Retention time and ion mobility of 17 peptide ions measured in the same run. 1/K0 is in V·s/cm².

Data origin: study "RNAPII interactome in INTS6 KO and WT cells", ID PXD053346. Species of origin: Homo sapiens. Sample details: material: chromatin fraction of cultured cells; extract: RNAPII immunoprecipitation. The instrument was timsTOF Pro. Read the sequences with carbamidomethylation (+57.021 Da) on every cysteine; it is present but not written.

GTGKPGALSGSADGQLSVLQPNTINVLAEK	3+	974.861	31.8	1.036
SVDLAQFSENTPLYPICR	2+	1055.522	36.2	1.161
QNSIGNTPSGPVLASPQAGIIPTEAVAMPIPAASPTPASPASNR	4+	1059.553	40.1	1.145
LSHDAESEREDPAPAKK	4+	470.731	5.7	0.768
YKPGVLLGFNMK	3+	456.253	28.1	0.776
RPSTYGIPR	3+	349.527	12.0	0.655
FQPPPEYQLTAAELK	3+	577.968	30.1	0.851
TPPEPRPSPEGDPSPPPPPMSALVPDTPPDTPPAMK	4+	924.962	31.1	1.096
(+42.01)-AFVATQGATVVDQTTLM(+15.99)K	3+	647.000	35.1	0.902
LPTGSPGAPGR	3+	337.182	16.8	0.684
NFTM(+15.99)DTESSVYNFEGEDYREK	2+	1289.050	24.5	1.233
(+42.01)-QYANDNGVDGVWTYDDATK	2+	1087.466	30.4	1.185
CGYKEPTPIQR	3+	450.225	11.4	0.761
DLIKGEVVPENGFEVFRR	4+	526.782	29.8	0.834
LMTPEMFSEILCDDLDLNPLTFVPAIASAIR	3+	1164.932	43.0	1.164
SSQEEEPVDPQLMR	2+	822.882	20.6	1.013
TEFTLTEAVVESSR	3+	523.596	30.2	0.822